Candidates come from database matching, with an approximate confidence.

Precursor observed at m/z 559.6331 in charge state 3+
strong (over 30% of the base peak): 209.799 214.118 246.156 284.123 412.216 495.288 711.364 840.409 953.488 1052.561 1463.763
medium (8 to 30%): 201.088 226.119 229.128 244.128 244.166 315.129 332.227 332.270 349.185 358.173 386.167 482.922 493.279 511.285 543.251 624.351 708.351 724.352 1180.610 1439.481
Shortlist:
#1 VNPADKVLESEYGKK | 0.99
Mods: none; Chemical formula: C74H121N19O25; Calculated monoisotopic mass: 1675.8781 Da; Mass error: -0.4 ppm; Cleavages seen: 7 of 14; Protein: Photosystem II extrinsic protein U (psbU, P74765); Residues: 45-59; Precursor neutral mass: 1675.877 Da; Order not shown by the fragments: V1-N2, P3-K6, S10-E11, G13-K15
Labelled peaks:
mz,ion
332.227,y3
495.288,y4
711.364,y6
840.409,y7
953.488,y8
1052.561,y9
1463.763,y13
214.118,b2
244.128,internal DK
284.123,internal PAD
349.185,internal YGK
412.216,internal PADK
511.285,internal PADKV

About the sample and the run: The study's record names Synechococcus sp. and Picosynechococcus sp. PCC 7002. Recorded for this sample: strain: PCC 7002; material: cells; medium: A+ medium, 37 °C, continuous light; treatment: biotin-phenol 2.5 mM 30 min then H2O2 10 mM 1 min (APEX2 labelling); extract: streptavidin enrichment of biotinylated proteins, on-bead trypsin digest. Cleaved with trypsin. The instrument was Q Exactive HF-X. Note that fragments of known charge are reported as if singly charged.